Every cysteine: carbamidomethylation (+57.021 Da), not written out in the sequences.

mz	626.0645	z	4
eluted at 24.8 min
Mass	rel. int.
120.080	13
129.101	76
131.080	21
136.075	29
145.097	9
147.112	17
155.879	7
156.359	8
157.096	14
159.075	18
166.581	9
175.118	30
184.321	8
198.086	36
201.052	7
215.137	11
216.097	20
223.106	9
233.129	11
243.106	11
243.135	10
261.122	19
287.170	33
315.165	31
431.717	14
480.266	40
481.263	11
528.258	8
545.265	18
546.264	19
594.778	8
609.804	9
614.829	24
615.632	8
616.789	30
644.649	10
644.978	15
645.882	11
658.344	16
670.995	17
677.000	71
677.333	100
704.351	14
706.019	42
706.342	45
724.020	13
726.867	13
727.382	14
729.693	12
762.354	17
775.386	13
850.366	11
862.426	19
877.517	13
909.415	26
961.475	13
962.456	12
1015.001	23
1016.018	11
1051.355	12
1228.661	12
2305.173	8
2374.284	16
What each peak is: 175.118 [y1]; 480.266 [y4]; 704.351 [y6]; 775.386 [y7]; 862.426 [y8]; 431.717 [y8^2+]; 1228.661 [y12]; 614.829 [y12^2+]; 658.344 [y13^2+]; 726.867 [y14^2+]; 615.632 [y18^3+]; 644.649 [y19^3+]; 1015.001 [y20^2+]; 677.000 [y20^3+]; 706.019 [y21^3+]; 729.693 [y22^3+]; 159.075 [b2]; 216.097 [b3]; 315.165 [b4]; 198.086 [b3-18]; 131.080 [a2]; 287.170 [a4]; 129.101 [internal-GV-28]; 157.096 [internal-GV]; 120.080 [Imm-F]; 644.978 [y19^3+ iso1]; 677.333 [y20^3+ iso1]
Candidate sequences:
* ASGVASPSGTSFHSPGLVSASHPAHR - 99%
Monoisotopic mass: 2500.2207 Da | Backbone bonds with an ion: 15 of 25 | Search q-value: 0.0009 | Stretches of unproven order: A1-S2, G9-F12, P15-V18, S21-H22, P23-H25

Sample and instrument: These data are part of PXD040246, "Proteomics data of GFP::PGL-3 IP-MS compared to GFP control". The analysed material came from Caenorhabditis elegans. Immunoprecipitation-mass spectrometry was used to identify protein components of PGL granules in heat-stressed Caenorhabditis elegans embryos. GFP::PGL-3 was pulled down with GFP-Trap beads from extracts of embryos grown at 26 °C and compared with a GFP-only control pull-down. The sample: material: embryos; treatment: heat stress (26 °C); extract: GFP-Trap immunoprecipitation. Digested with trypsin. Instrument: Orbitrap Exploris 480; fragmentation: HCD.